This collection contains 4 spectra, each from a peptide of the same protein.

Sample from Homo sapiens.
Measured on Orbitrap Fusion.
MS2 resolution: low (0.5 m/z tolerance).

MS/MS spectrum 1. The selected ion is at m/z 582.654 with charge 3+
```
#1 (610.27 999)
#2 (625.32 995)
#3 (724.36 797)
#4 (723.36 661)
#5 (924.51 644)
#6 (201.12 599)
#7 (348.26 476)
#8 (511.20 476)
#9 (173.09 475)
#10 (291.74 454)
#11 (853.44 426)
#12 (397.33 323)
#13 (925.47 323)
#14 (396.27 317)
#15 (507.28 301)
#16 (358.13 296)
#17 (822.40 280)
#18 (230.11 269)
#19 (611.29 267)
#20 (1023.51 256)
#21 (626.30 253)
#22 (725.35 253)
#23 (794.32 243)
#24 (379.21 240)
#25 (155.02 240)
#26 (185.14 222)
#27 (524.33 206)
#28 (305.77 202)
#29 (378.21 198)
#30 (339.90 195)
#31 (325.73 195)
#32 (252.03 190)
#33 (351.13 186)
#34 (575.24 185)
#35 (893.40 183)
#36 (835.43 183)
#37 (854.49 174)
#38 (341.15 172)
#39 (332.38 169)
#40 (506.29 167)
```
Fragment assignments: 155.02 is y1 +K[Label:13C(6)15N(2)]; 396.27 is y3 +QL; 524.33 is y4 +Q; 625.32 is y5 +T; 724.36 is y6 +V; 853.44 is y7 +E; 924.51 is y8 +A; 1023.51 is y9 +V; 511.20 is b4; 610.27 is b5 +V; 305.77 is b5²⁺; 723.36 is b6 +L; 822.40 is b7 +V; 893.40 is b8 +A; 378.21 is y3-H2O; 506.29 is y4-H2O; 507.28 is y4-NH3; 835.43 is y7-H2O; 379.21 is y3-NH3 or b3-H2O; 611.29 is b5 13C; 626.30 is y5 13C; 725.35 is y6 13C; 854.49 is y7 13C; 925.47 is y8 13C
Best candidate: MQHNVLVAEVTQQLK[Label:13C(6)15N(2)] [secure, 99%]

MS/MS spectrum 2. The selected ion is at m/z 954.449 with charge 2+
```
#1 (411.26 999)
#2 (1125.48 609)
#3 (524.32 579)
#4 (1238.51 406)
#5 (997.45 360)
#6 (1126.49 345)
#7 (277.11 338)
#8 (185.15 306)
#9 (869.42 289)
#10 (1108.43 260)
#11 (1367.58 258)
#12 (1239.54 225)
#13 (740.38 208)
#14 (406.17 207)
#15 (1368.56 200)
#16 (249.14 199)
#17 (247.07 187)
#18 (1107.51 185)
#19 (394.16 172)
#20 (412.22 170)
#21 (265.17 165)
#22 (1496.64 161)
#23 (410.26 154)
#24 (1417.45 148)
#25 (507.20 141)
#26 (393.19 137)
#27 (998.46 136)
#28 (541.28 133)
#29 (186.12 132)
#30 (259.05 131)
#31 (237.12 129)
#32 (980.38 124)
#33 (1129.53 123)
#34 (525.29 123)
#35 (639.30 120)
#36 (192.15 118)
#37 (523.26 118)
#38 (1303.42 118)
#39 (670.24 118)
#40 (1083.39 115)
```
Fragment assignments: 185.15 is y1 +R[Label:13C(6)15N(4)]; 411.26 is y3 +PE; 524.32 is y4 +I; 639.30 is y5 +D; 740.38 is y6 +T; 869.42 is y7 +E; 997.45 is y8 +Q; 1125.48 is y9 +Q; 1238.51 is y10 +I; 1496.64 is y12 +EE; 265.17 is b2 +YT; 412.22 is b3 +F; 541.28 is b4 +E; 670.24 is b5 +E; 393.19 is y3-H2O; 507.20 is y4-NH3; 980.38 is y8-NH3; 1107.51 is y9-H2O; 1108.43 is y9-NH3; 247.07 is b2-H2O; 523.26 is b4-H2O; 237.12 is a2; 394.16 is b3-H2O or y3-NH3; 1367.58 is y11 or b11-NH3; 525.29 is y4 13C; 998.46 is y8 13C; 1126.49 is y9 13C; 1239.54 is y10 13C
Best candidate: YTFEEIQQETDIPER[Label:13C(6)15N(4)] [secure, 99%]

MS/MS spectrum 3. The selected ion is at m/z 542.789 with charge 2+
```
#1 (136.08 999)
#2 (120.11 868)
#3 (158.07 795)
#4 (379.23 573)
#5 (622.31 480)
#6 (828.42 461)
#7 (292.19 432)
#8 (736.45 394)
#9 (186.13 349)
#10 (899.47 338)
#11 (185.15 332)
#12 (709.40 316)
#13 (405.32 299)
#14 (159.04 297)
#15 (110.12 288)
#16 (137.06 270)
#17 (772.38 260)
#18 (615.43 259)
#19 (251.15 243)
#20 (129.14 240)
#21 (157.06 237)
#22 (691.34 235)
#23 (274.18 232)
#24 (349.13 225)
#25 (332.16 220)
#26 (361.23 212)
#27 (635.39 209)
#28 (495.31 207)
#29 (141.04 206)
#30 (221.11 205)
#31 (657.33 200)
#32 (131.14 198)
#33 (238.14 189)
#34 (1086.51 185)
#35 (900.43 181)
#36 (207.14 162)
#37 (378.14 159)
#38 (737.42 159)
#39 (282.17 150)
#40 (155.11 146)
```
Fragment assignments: 155.11 is y1 +K[Label:13C(6)15N(2)]; 292.19 is y2 +H; 405.32 is y3 +L; 635.39 is y5 +MV; 736.45 is y6 +T; 899.47 is y7 +Y; 186.13 is b2 +NA; 349.13 is b3 +Y; 274.18 is y2-H2O; 332.16 is b3-NH3; 158.07 is a2; 110.12 is Imm-H; 136.08 is Imm-Y; 737.42 is y6 13C; 900.43 is y7 13C
Best candidate: NAYTMVLHK[Label:13C(6)15N(2)] [secure, 99%]

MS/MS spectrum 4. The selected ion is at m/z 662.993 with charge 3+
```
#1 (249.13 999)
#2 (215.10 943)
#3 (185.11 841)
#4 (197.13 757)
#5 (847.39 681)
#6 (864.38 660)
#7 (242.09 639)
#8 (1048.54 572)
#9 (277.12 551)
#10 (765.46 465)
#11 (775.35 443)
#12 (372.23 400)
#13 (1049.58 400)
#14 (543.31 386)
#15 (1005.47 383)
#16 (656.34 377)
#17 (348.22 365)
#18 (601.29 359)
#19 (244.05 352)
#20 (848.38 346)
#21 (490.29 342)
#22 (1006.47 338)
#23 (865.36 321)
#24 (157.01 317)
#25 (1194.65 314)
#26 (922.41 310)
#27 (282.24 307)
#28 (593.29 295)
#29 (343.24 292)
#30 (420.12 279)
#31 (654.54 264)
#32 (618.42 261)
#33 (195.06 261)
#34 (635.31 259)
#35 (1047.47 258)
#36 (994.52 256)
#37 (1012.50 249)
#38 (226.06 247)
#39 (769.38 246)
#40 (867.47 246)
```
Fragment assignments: 242.09 is y2 +SK[Label:13C(6)15N(2)]; 343.24 is y3 +T; 490.29 is y4 +F; 618.42 is y5 +Q; 847.39 is y7 +ND; 1047.47 is y9 +TV; 1194.65 is y10 +F; 654.54 is y11²⁺ +I; 372.23 is b3 +EIE; 543.31 is b5 +NG; 215.10 is a2; 848.38 is y7 13C
Best candidate: EIENGHIFTVNDQFTSK[Label:13C(6)15N(2)] [secure, 99%]

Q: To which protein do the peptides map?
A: Cullin-3 (CUL3, Q13618).

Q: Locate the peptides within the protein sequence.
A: NAYTMVLHK (60-68), YTFEEIQQETDIPER (611-625), EIENGHIFTVNDQFTSK (652-668), MQHNVLVAEVTQQLK (717-731).

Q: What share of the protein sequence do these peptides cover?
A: A total of 56 of 768 residues (7%).